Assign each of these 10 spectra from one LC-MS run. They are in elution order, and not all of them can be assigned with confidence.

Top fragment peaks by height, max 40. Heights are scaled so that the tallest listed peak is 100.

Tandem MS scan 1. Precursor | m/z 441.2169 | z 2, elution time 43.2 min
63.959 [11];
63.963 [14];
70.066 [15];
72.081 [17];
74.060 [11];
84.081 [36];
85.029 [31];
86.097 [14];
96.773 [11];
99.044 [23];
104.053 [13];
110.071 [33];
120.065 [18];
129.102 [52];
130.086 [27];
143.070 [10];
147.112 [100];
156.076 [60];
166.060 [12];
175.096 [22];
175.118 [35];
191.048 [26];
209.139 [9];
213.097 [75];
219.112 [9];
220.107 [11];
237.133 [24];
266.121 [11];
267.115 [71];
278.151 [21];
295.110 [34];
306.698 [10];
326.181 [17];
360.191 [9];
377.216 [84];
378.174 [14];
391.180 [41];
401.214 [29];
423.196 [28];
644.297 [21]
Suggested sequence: VHQDPER at M+1
P(correct): 0.95
Close rivals: n/a
Elemental formula: C36H57N13O13 | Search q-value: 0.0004 | Neutral mass: 880.419 Da (M+1 peak)
Marked peaks:
63.959 [11] = n/a;
63.963 [14] = n/a;
70.066 [15] = immonium P;
72.081 [17] = immonium V;
74.060 [11] = n/a;
84.081 [36] = n/a;
85.029 [31] = n/a;
86.097 [14] = n/a;
96.773 [11] = n/a;
99.044 [23] = n/a;
104.053 [13] = n/a;
110.071 [33] = immonium H;
120.065 [18] = n/a;
129.102 [52] = n/a;
130.086 [27] = n/a;
143.070 [10] = n/a;
147.112 [100] = n/a;
156.076 [60] = n/a;
166.060 [12] = n/a;
175.096 [22] = n/a;
175.118 [35] = y1;
191.048 [26] = n/a;
209.139 [9] = a2;
213.097 [75] = n/a;
219.112 [9] = n/a;
220.107 [11] = n/a;
237.133 [24] = b2;
266.121 [11] = n/a;
267.115 [71] = n/a;
278.151 [21] = n/a;
295.110 [34] = n/a;
306.698 [10] = n/a;
326.181 [17] = n/a;
360.191 [9] = n/a;
377.216 [84] = n/a;
378.174 [14] = n/a;
391.180 [41] = y6 2+;
401.214 [29] = y3;
423.196 [28] = n/a;
644.297 [21] = y5

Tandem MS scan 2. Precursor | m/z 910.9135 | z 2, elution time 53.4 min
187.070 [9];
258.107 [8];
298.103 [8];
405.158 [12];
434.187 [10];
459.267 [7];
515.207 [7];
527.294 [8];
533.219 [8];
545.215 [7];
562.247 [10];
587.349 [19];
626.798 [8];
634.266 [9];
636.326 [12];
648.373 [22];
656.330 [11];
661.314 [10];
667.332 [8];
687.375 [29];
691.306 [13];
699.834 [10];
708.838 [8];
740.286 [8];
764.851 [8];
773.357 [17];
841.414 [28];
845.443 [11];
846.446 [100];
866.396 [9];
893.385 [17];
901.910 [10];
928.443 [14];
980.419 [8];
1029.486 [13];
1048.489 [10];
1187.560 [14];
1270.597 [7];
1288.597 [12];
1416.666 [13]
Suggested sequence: VGAK(cam)NEGQSTGTTQEGEA
P(correct): 0.55
Close rivals: (cam)-VGAKNEGQSTGTTQEGEA [0.05]
The site of the modification is ambiguous.
Neutral mass: 1819.812 Da
Marked peaks for the first candidate:
187.070 [9] = internal EG;
258.107 [8] = y3-H2O;
298.103 [8] = n/a;
405.158 [12] = y4;
434.187 [10] = n/a;
459.267 [7] = n/a;
515.207 [7] = y5-H2O;
527.294 [8] = b5;
533.219 [8] = y5;
545.215 [7] = n/a;
562.247 [10] = n/a;
587.349 [19] = n/a;
626.798 [8] = n/a;
634.266 [9] = y6;
636.326 [12] = n/a;
648.373 [22] = n/a;
656.330 [11] = b6;
661.314 [10] = n/a;
667.332 [8] = n/a;
687.375 [29] = n/a;
691.306 [13] = n/a;
699.834 [10] = b14-H2O 2+;
708.838 [8] = b14 2+;
740.286 [8] = n/a;
764.851 [8] = b15-NH3 2+;
773.357 [17] = b15 2+;
841.414 [28] = b8;
845.443 [11] = n/a;
846.446 [100] = n/a;
866.396 [9] = b17 2+;
893.385 [17] = y9;
901.910 [10] = p-H2O 2+;
928.443 [14] = b9;
980.419 [8] = y10;
1029.486 [13] = b10;
1048.489 [10] = n/a;
1187.560 [14] = b12;
1270.597 [7] = b13-H2O;
1288.597 [12] = b13;
1416.666 [13] = b14

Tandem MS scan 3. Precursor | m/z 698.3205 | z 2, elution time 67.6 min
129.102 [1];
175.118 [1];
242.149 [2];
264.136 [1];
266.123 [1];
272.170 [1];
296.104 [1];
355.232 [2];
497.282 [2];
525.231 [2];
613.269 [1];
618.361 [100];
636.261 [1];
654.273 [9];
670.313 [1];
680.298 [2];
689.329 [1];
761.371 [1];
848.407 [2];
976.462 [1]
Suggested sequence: EAAM(ox)QSGAITDER at M+1
P(correct): 0.75
Close rivals: n/a
Neutral mass: 1394.626 Da (M+1 peak)
Marked peaks:
129.102 [1] = n/a;
175.118 [1] = y1;
242.149 [2] = n/a;
264.136 [1] = n/a;
266.123 [1] = n/a;
272.170 [1] = n/a;
296.104 [1] = n/a;
355.232 [2] = n/a;
497.282 [2] = n/a;
525.231 [2] = n/a;
613.269 [1] = n/a;
618.361 [100] = n/a;
636.261 [1] = n/a;
654.273 [9] = n/a;
670.313 [1] = n/a;
680.298 [2] = n/a;
689.329 [1] = n/a;
761.371 [1] = y7;
848.407 [2] = y8;
976.462 [1] = y9

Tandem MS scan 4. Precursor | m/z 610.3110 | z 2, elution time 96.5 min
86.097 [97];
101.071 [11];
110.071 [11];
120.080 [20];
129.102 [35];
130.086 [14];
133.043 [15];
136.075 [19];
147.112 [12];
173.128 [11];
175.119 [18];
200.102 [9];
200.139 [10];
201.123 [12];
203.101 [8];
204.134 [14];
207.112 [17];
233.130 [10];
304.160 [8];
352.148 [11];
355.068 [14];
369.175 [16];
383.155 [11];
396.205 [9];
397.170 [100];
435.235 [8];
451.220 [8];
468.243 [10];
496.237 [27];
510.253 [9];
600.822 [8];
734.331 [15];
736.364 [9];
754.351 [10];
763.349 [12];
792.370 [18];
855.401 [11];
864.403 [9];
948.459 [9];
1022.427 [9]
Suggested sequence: ISAGVDSSD(cam)LAK
P(correct): 0.20
Close rivals: ISAGVD(cam)SSDLAK [0.20]
The site of the modification is ambiguous.
Neutral mass: 1218.607 Da
Marked peaks for the first candidate:
86.097 [97] = immonium L/I;
101.071 [11] = n/a;
110.071 [11] = n/a;
120.080 [20] = n/a;
129.102 [35] = y1-H2O;
130.086 [14] = y1-NH3;
133.043 [15] = n/a;
136.075 [19] = n/a;
147.112 [12] = y1;
173.128 [11] = a2;
175.119 [18] = n/a;
200.102 [9] = n/a;
200.139 [10] = y2-H2O;
201.123 [12] = b2;
203.101 [8] = n/a;
204.134 [14] = n/a;
207.112 [17] = n/a;
233.130 [10] = n/a;
304.160 [8] = n/a;
352.148 [11] = n/a;
355.068 [14] = n/a;
369.175 [16] = n/a;
383.155 [11] = n/a;
396.205 [9] = n/a;
397.170 [100] = n/a;
435.235 [8] = n/a;
451.220 [8] = n/a;
468.243 [10] = n/a;
496.237 [27] = n/a;
510.253 [9] = y10 2+;
600.822 [8] = n/a;
734.331 [15] = n/a;
736.364 [9] = n/a;
754.351 [10] = n/a;
763.349 [12] = n/a;
792.370 [18] = y7;
855.401 [11] = n/a;
864.403 [9] = n/a;
948.459 [9] = y9;
1022.427 [9] = n/a

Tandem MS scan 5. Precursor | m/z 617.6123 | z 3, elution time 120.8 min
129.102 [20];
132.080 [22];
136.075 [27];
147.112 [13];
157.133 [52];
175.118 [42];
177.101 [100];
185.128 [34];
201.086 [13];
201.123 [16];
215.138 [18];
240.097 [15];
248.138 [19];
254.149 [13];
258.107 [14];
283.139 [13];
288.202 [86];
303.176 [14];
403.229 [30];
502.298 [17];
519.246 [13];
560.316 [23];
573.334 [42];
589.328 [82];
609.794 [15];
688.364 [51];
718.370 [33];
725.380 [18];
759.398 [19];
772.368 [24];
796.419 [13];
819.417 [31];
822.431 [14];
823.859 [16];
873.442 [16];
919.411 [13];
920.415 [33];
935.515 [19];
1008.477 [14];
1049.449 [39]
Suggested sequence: (cam)-FADSHEYANADGELVR
P(correct): 0.30
Close rivals: n/a
Neutral mass: 1849.815 Da
Marked peaks:
129.102 [20] = n/a;
132.080 [22] = n/a;
136.075 [27] = immonium Y;
147.112 [13] = n/a;
157.133 [52] = n/a;
175.118 [42] = y1;
177.101 [100] = a1;
185.128 [34] = n/a;
201.086 [13] = n/a;
201.123 [16] = n/a;
215.138 [18] = n/a;
240.097 [15] = n/a;
248.138 [19] = a2;
254.149 [13] = n/a;
258.107 [14] = n/a;
283.139 [13] = n/a;
288.202 [86] = n/a;
303.176 [14] = n/a;
403.229 [30] = n/a;
502.298 [17] = n/a;
519.246 [13] = n/a;
560.316 [23] = n/a;
573.334 [42] = y5;
589.328 [82] = n/a;
609.794 [15] = y11-H2O 2+;
688.364 [51] = y6;
718.370 [33] = n/a;
725.380 [18] = n/a;
759.398 [19] = y7;
772.368 [24] = n/a;
796.419 [13] = n/a;
819.417 [31] = n/a;
822.431 [14] = n/a;
823.859 [16] = n/a;
873.442 [16] = y8;
919.411 [13] = n/a;
920.415 [33] = n/a;
935.515 [19] = n/a;
1008.477 [14] = n/a;
1049.449 [39] = n/a

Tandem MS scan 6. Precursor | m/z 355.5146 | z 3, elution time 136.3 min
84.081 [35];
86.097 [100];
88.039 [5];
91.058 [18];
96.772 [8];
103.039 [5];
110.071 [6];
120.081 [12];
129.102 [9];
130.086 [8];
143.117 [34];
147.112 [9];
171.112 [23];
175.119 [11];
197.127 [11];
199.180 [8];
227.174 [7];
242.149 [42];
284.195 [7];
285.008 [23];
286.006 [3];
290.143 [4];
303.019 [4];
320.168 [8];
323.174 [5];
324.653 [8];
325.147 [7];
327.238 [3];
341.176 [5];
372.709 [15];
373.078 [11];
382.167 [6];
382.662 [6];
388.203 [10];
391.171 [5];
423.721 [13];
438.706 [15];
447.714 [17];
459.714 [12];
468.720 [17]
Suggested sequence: no peptide assigned
Neutral mass: 1063.522 Da

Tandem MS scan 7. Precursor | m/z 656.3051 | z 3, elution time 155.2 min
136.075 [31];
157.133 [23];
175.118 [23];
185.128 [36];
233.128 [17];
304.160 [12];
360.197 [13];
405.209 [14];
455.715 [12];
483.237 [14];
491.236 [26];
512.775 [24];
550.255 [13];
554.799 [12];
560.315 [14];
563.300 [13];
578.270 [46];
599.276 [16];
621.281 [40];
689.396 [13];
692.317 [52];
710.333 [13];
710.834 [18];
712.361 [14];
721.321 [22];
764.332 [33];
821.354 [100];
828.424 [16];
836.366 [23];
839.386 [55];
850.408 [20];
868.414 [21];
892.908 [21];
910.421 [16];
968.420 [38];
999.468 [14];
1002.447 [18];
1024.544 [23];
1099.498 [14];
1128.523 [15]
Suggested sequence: PSTQANLESAFGGESMANR
P(correct): 0.99
Close rivals: n/a
Elemental formula: C80H127N25O31S | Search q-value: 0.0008 | Neutral mass: 1965.893 Da
Marked peaks:
136.075 [31] = n/a;
157.133 [23] = n/a;
175.118 [23] = y1;
185.128 [36] = n/a;
233.128 [17] = n/a;
304.160 [12] = n/a;
360.197 [13] = y3;
405.209 [14] = n/a;
455.715 [12] = n/a;
483.237 [14] = n/a;
491.236 [26] = y4;
512.775 [24] = n/a;
550.255 [13] = n/a;
554.799 [12] = n/a;
560.315 [14] = n/a;
563.300 [13] = n/a;
578.270 [46] = y5;
599.276 [16] = b6;
621.281 [40] = n/a;
689.396 [13] = n/a;
692.317 [52] = n/a;
710.333 [13] = n/a;
710.834 [18] = n/a;
712.361 [14] = b7;
721.321 [22] = n/a;
764.332 [33] = y7;
821.354 [100] = y8;
828.424 [16] = n/a;
836.366 [23] = n/a;
839.386 [55] = n/a;
850.408 [20] = n/a;
868.414 [21] = n/a;
892.908 [21] = n/a;
910.421 [16] = b9-H2O;
968.420 [38] = y9;
999.468 [14] = b10;
1002.447 [18] = n/a;
1024.544 [23] = n/a;
1099.498 [14] = n/a;
1128.523 [15] = b11-H2O

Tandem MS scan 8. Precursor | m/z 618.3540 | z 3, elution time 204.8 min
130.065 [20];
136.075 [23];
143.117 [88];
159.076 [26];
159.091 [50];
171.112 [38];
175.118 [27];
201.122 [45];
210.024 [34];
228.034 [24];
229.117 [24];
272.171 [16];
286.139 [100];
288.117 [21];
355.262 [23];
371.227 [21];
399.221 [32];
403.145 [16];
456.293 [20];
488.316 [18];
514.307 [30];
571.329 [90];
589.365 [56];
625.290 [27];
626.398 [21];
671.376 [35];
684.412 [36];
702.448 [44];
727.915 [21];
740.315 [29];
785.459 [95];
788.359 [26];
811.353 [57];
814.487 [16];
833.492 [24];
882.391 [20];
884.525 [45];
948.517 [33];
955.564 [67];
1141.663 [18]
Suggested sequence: GIDILAESVAVTLGPK(cam)GR
P(correct): 0.70
Close rivals: n/a
Neutral mass: 1852.040 Da
Marked peaks:
130.065 [20] = n/a;
136.075 [23] = n/a;
143.117 [88] = a2;
159.076 [26] = n/a;
159.091 [50] = n/a;
171.112 [38] = b2;
175.118 [27] = y1;
201.122 [45] = internal VT;
210.024 [34] = n/a;
228.034 [24] = n/a;
229.117 [24] = internal ID;
272.171 [16] = n/a;
286.139 [100] = b3;
288.117 [21] = internal AES;
355.262 [23] = n/a;
371.227 [21] = a4;
399.221 [32] = b4;
403.145 [16] = n/a;
456.293 [20] = n/a;
488.316 [18] = n/a;
514.307 [30] = y4;
571.329 [90] = y5;
589.365 [56] = n/a;
625.290 [27] = n/a;
626.398 [21] = n/a;
671.376 [35] = y13 2+;
684.412 [36] = y6;
702.448 [44] = n/a;
727.915 [21] = y14 2+;
740.315 [29] = n/a;
785.459 [95] = y7;
788.359 [26] = n/a;
811.353 [57] = n/a;
814.487 [16] = n/a;
833.492 [24] = n/a;
882.391 [20] = n/a;
884.525 [45] = y8;
948.517 [33] = n/a;
955.564 [67] = y9;
1141.663 [18] = y11

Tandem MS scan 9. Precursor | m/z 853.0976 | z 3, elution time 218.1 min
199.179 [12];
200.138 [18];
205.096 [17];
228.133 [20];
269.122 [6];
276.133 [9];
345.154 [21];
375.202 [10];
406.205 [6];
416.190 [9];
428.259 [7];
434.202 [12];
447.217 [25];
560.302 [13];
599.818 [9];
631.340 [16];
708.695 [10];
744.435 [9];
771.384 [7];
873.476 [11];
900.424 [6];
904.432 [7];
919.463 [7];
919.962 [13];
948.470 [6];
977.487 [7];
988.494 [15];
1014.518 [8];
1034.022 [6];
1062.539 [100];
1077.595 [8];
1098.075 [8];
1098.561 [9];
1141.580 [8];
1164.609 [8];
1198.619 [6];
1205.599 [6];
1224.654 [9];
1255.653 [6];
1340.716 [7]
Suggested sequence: FGASAPGGTC(cam)LK(cam)EFGFTVENLVAK
P(correct): 0.25
Close rivals: FGASAPGGTC(cam)LKE(cam)FGFTVENLVAK [0.10]
The site of the modification is ambiguous.
Neutral mass: 2556.271 Da
Marked peaks for the first candidate:
199.179 [12] = n/a;
200.138 [18] = y2-H2O;
205.096 [17] = b2;
228.133 [20] = internal NL;
269.122 [6] = n/a;
276.133 [9] = b3;
345.154 [21] = b4-H2O;
375.202 [10] = n/a;
406.205 [6] = a5;
416.190 [9] = b5-H2O;
428.259 [7] = n/a;
434.202 [12] = b5;
447.217 [25] = n/a;
560.302 [13] = n/a;
599.818 [9] = n/a;
631.340 [16] = n/a;
708.695 [10] = n/a;
744.435 [9] = n/a;
771.384 [7] = n/a;
873.476 [11] = n/a;
900.424 [6] = n/a;
904.432 [7] = n/a;
919.463 [7] = n/a;
919.962 [13] = n/a;
948.470 [6] = y16-NH3 2+;
977.487 [7] = n/a;
988.494 [15] = n/a;
1014.518 [8] = n/a;
1034.022 [6] = n/a;
1062.539 [100] = y19 2+;
1077.595 [8] = y10;
1098.075 [8] = y20 2+;
1098.561 [9] = n/a;
1141.580 [8] = y21 2+;
1164.609 [8] = n/a;
1198.619 [6] = n/a;
1205.599 [6] = y23 2+;
1224.654 [9] = y11;
1255.653 [6] = n/a;
1340.716 [7] = n/a

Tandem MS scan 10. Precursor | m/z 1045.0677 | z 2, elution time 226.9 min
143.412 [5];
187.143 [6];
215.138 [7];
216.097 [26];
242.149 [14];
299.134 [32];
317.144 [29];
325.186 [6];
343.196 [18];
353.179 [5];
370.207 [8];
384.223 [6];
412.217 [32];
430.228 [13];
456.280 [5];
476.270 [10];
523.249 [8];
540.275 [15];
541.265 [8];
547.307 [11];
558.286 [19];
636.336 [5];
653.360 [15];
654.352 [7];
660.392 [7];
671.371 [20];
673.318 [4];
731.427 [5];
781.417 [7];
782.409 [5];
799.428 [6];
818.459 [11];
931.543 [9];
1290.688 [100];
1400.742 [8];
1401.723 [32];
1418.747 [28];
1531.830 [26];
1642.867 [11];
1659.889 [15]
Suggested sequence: SQTIQIQPFDISALASIEK
P(correct): 0.99
Close rivals: n/a
Elemental formula: C93H153N23O31 | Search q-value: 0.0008 | Neutral mass: 2088.121 Da | Peptide ends: one end was not made by the enzyme
Marked peaks:
143.412 [5] = n/a;
187.143 [6] = internal TI-CO;
215.138 [7] = internal TI;
216.097 [26] = b2;
242.149 [14] = internal IQ;
299.134 [32] = b3-H2O;
317.144 [29] = b3;
325.186 [6] = internal QTI-H2O;
343.196 [18] = internal QTI;
353.179 [5] = n/a;
370.207 [8] = internal QIQ;
384.223 [6] = n/a;
412.217 [32] = b4-H2O;
430.228 [13] = b4;
456.280 [5] = internal TIQI;
476.270 [10] = y4;
523.249 [8] = n/a;
540.275 [15] = b5-H2O;
541.265 [8] = b5-NH3;
547.307 [11] = y5;
558.286 [19] = b5;
636.336 [5] = n/a;
653.360 [15] = b6-H2O;
654.352 [7] = n/a;
660.392 [7] = y6;
671.371 [20] = b6;
673.318 [4] = n/a;
731.427 [5] = y7;
781.417 [7] = b7-H2O;
782.409 [5] = b7-NH3;
799.428 [6] = b7;
818.459 [11] = y8;
931.543 [9] = y9;
1290.688 [100] = y12;
1400.742 [8] = y13-H2O;
1401.723 [32] = y13-NH3;
1418.747 [28] = y13;
1531.830 [26] = y14;
1642.867 [11] = y15-NH3;
1659.889 [15] = y15

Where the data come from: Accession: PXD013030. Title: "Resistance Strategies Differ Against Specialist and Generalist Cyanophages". Sample conditions: organism: Synechococcus; treatment: cyanophage infection. The proteins underwent trypsin digestion. Instrument = Q Exactive; fragmentation = HCD.